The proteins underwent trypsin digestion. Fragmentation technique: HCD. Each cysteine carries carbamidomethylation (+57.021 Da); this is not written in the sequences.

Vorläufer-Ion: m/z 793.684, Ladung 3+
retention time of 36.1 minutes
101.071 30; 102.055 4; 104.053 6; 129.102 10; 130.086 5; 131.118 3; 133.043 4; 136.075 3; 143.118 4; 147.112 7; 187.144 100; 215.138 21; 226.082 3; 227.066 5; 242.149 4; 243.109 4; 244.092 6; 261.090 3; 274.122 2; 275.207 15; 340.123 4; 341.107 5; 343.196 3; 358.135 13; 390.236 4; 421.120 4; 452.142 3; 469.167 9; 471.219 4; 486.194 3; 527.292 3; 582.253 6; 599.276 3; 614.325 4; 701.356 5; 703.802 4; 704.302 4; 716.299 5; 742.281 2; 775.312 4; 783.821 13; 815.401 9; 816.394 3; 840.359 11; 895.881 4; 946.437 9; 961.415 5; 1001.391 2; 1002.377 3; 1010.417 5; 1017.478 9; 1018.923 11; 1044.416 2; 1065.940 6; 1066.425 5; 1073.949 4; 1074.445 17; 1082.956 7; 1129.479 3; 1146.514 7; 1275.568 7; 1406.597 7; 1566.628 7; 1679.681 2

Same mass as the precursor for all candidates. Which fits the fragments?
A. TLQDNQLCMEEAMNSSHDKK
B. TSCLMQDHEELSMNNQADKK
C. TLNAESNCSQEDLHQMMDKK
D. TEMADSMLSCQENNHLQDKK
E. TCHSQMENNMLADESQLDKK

Candidate A.

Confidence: very strong
Annotated peaks:
| m/z | ion |
|---|---|
| 147.112 | y1 |
| 275.207 | y2 |
| 390.236 | y3 |
| 527.292 | y4 |
| 614.325 | y5 |
| 701.356 | y6 |
| 815.401 | y7 |
| 946.437 | y8 |
| 1017.478 | y9 |
| 1146.514 | y10 |
| 1275.568 | y11 |
| 1406.597 | y12 |
| 703.802 | y12++ |
| 1566.628 | y13 |
| 783.821 | y13++ |
| 840.359 | y14++ |
| 961.415 | y16++ |
| 1018.923 | y17++ |
| 1082.956 | y18++ |
| 215.138 | b2 |
| 343.196 | b3 |
| 129.102 | y1-H2O |
| 130.086 | y1-NH3 |
| 1129.479 | y10-NH3 |
| 775.312 | y13-NH3++ |
| 895.881 | y15-NH3++ |
| 1010.417 | y17-NH3++ |
| 1073.949 | y18-H2O++ |
| 1074.445 | y18-NH3++ |
| 1044.416 | b18-NH3++ |
| 187.144 | a2 |
| 242.149 | int(LQ) |
| 243.109 | int(NQ) |
| 244.092 | int(QD) |
| 261.090 | int(ME) |
| 274.122 | int(LC) |
| 340.123 | int(SHD) |
| 358.135 | int(QDN) |
| 421.120 | int(CME) |
| 471.219 | int(LQDN) |
| 486.194 | int(QDNQ) |
| 101.071 | imm. Q |
| 102.055 | imm. E |
| 104.053 | imm. M |
| 133.043 | imm. C(cam) |
| 704.302 | y12++ M+1 |